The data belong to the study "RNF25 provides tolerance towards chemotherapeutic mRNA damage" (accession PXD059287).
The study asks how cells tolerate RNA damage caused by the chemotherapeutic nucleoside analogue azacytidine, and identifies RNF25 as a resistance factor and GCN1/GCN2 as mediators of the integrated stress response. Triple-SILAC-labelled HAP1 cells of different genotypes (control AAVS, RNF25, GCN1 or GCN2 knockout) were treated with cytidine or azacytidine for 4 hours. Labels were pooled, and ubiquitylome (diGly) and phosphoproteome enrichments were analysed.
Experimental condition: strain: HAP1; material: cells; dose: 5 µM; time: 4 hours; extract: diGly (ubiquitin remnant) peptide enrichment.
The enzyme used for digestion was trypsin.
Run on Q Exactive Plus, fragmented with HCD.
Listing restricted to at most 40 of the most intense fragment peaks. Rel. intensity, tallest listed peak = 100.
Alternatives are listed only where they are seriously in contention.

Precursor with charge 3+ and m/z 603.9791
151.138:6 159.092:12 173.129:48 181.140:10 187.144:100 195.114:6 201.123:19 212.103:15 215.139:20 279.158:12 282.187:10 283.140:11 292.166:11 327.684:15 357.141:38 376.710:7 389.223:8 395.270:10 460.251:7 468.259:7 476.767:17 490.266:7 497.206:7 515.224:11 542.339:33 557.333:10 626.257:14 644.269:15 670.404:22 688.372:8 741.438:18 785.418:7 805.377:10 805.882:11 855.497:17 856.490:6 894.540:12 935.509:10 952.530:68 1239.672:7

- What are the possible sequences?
  TLPGSDWTPNAQFITR[+6.0201], 99%

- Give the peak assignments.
  * 187.144 = a2
* 952.530 = y8
* 357.141 = int. PGSD
* 542.339 = y4
* 670.404 = y5
* 215.139 = b2
* 741.438 = y6
* 476.767 = y8 2+
* 644.269 = int. PGSDWT
* 212.103 = int. PN
* 159.092 = W immonium
* 283.140 = int. PNA
* 395.270 = y3
* 935.509 = y8-NH3
* 282.187 = y2
* 181.140 = y1
* 468.259 = y8-NH3 2+
* 490.266 = int. QFIT
* 1239.672 = y10

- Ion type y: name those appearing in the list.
  y1, y2, y3, y4, y5, y6, y8 and y10.

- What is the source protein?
  Methionine--tRNA ligase, cytoplasmic (MARS1, P56192), residues 468 to 483.

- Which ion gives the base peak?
  m/z 187.144 is assigned as a2, that is, the first 2 residues (TL), charge 1+, minus CO.

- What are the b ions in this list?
  b2.